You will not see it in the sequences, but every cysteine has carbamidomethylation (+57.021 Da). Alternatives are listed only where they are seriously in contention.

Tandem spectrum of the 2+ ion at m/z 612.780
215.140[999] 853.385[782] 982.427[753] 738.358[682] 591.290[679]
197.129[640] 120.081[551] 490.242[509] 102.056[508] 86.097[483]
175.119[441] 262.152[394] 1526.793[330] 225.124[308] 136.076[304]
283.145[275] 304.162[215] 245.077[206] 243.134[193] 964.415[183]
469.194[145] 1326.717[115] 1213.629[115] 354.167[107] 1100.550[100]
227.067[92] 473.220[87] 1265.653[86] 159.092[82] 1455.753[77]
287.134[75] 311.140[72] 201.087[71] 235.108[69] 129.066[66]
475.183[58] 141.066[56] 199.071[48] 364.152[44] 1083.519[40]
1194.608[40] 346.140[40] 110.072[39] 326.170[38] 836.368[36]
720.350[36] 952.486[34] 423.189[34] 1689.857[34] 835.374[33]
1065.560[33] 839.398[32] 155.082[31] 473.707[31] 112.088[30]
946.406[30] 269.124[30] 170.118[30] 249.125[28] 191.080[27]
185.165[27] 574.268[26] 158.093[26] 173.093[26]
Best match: ELEDFTWER 99%
Modified residues: none; Calculated monoisotopic mass: 1223.5459 Da; Cleavages seen: 7 of 8; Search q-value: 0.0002; Protein's organism: Streptomyces rimosus
Matched peaks: 86.10 [immonium L/I], 102.06 [a1], 112.09 [immonium R-NH3], 120.08 [immonium F], 158.09 [y1-NH3], 159.09 [immonium W], 175.12 [y1], 215.14 [a2], 225.12 [b2-H2O], 227.07 [int ED-H2O], 243.13 [b2], 245.08 [int ED], 249.13 [int FT], 287.13 [y2-NH3], 304.16 [y2], 346.14 [int DFT-H2O], 354.17 [b3-H2O], 364.15 [int DFT], 469.19 [b4-H2O], 473.22 [y3-NH3], 490.24 [y3], 574.27 [y4-NH3], 591.29 [y4], 720.35 [y5-H2O], 738.36 [y5], 835.37 [y6-H2O], 853.39 [y6], 964.42 [y7-H2O], 982.43 [y7]

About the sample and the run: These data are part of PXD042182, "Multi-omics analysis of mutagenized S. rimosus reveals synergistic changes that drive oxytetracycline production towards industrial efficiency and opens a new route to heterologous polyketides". Sample: Streptomyces rimosus subsp. rimosus. Experimental condition: material: cells. Enzymatic digestion was performed using trypsin. Measured on Q Exactive HF. These are deconvoluted peaks, so an ion of higher charge, the precursor included, can appear at its 1+ m/z.